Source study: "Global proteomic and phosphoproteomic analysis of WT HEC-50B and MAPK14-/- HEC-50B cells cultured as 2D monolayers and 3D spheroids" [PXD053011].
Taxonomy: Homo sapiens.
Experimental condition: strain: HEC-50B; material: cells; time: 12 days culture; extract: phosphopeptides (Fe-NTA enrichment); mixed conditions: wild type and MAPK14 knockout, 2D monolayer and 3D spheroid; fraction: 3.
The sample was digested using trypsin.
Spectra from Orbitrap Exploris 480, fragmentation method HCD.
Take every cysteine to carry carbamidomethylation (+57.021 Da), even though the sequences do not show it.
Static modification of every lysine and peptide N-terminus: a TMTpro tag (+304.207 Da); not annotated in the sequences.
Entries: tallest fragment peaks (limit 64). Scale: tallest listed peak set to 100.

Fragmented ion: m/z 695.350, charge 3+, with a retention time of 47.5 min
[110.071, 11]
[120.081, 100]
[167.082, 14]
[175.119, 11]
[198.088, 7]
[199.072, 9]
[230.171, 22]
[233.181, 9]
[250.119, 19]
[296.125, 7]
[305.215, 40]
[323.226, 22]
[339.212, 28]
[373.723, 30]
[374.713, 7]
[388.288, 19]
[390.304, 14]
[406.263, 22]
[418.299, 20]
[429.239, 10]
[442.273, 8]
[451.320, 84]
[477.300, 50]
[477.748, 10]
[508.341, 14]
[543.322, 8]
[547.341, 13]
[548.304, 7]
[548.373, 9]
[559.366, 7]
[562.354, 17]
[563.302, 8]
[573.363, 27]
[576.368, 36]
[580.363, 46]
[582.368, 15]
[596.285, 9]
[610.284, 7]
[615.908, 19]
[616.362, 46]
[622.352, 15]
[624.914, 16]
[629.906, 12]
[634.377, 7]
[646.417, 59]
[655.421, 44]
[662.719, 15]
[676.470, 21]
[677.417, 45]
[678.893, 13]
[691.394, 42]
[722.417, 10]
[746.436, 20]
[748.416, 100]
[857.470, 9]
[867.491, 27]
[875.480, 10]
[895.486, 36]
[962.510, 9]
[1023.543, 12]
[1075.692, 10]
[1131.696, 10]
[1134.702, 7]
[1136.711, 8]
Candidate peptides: unassigned
Measured neutral mass: 2083.028 Da